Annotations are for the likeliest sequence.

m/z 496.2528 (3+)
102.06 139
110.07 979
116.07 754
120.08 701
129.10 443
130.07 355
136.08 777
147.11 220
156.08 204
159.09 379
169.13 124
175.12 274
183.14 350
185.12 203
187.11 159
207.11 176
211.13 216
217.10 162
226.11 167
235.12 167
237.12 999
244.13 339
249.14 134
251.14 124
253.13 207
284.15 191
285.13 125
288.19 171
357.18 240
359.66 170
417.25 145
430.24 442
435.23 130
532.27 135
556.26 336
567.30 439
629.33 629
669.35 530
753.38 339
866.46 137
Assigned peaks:
* 175.12 = y1
* 430.24 = y4
* 567.30 = y5
* 753.38 = y6
* 866.46 = y7
* 130.07 = y2-NH3++
* 207.11 = y4-NH3++
* 237.12 = a2
* 357.18 = int. INE
* 102.06 = immonium E
* 110.07 = immonium H
* 136.08 = immonium Y
* 159.09 = immonium W
Candidates: {"TYINELWHGPTR": 0.90}
Modified residues: none; Calculated monoisotopic mass: 1485.7365 Da; Precursor error: +0.1 ppm; Bonds covered: 5 of 11; Observed mass: 1485.737 Da

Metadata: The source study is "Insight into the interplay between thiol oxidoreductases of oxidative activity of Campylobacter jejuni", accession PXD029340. Organism: Campylobacter jejuni subsp. jejuni 81116. Periplasmic extracts (TSE osmotic shock), TCA precipitation, TCEP reduction, MMTS blocking, trypsin digestion, Oasis SPE; nanoAcquity UPLC BEH C18 (160 min ACN gradient) coupled to Q Exactive; pooled samples also measured in three m/z ranges. Sample conditions: strain: 81116; genome: CP000814; material: cells; extract: periplasmic proteins (osmotic shock, TCA precipitation); medium: BHI with 5% fetal bovine serum; time: 16-18 h; setting: microaerobic, 37 °C. Cleavage enzyme: trypsin. Acquisition instrument: Q Exactive.